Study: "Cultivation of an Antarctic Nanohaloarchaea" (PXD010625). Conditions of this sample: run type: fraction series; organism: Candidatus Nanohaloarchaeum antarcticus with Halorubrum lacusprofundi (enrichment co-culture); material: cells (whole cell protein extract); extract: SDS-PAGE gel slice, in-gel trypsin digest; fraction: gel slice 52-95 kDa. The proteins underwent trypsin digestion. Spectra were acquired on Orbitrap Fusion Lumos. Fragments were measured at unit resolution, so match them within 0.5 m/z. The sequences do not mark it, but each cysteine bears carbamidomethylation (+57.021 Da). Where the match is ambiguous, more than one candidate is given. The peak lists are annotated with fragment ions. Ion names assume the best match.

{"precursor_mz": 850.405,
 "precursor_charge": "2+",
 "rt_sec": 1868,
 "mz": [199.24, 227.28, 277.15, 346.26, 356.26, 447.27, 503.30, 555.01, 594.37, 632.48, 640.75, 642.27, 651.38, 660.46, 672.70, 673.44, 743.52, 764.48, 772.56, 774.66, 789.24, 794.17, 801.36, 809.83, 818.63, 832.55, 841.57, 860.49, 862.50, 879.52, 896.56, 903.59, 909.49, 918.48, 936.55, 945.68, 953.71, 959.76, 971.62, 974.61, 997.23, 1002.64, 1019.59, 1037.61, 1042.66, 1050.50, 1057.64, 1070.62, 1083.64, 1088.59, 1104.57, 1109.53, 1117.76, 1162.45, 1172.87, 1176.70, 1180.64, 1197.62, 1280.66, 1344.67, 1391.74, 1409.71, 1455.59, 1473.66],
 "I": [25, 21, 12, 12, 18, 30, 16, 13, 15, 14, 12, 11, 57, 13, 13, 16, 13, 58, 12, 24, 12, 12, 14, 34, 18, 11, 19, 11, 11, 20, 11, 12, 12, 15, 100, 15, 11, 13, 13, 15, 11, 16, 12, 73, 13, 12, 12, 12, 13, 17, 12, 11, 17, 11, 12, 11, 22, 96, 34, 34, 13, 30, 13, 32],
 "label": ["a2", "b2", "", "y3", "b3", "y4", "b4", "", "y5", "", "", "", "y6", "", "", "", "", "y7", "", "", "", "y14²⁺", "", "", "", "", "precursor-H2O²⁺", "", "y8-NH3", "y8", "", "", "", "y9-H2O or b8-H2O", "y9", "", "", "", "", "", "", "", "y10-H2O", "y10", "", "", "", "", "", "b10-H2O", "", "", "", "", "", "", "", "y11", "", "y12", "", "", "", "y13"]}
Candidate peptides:
- ILEM[Oxidation]CTGDLGFTQAK, probability 99%
Calculated monoisotopic mass: 1698.7957 Da
Bond coverage: 12 of 14
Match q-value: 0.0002
Neutral mass: 1698.795 Da